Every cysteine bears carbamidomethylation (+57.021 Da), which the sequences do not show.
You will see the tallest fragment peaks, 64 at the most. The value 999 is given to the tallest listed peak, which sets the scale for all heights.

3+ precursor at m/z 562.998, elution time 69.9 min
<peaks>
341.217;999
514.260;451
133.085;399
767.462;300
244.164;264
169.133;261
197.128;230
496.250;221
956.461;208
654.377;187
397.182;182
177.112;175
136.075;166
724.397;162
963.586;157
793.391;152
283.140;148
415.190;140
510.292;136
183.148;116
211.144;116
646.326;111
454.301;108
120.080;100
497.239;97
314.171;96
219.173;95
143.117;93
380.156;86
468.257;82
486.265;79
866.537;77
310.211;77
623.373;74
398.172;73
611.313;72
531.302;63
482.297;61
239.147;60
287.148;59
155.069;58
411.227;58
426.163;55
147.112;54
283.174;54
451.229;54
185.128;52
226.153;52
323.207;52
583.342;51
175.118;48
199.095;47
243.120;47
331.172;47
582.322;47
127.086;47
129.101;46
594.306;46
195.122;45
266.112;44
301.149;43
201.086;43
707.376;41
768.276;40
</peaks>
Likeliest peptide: (+43.01)-EKNVPLPVIAELPPK (confidence 0.70); alternatively EK(+43.01)NVPLPVIAELPPK (confidence 0.15)
The site of the modification is ambiguous.
Taxon: Homo sapiens | Observed mass: 1685.972 Da
Labelled peaks, assuming the first:
ion	m/z
y1	147.112
y2	244.164
y3	341.217
y4	454.301
y5	583.342
y6	654.377
y7	767.462
y8	866.537
y9	963.586
y9++	482.297
b2	301.149
b3	415.190
b4	514.260
b5	611.313
b6	724.397
b7++	411.227
y1-H2O	129.101
y2-H2O	226.153
y3-H2O	323.207
b2-H2O	283.140
b3-H2O	397.182
b3-H2O++	199.095
b4-H2O	496.250
b6-NH3	707.376
a4	486.265
int VP-CO	169.133
int PL-CO	183.148
int IA	185.128
int VP	197.128
int AE	201.086
int PL	211.144
int VPL	310.211
int IAE	314.171
int PVIAE	510.292
int PVIAEL	623.373

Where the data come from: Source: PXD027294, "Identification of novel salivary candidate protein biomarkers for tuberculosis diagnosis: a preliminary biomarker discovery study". Biological source: Homo sapiens. The sample: material: saliva. Enzyme: trypsin. Fragment spectra were generated by HCD and measured on Q Exactive.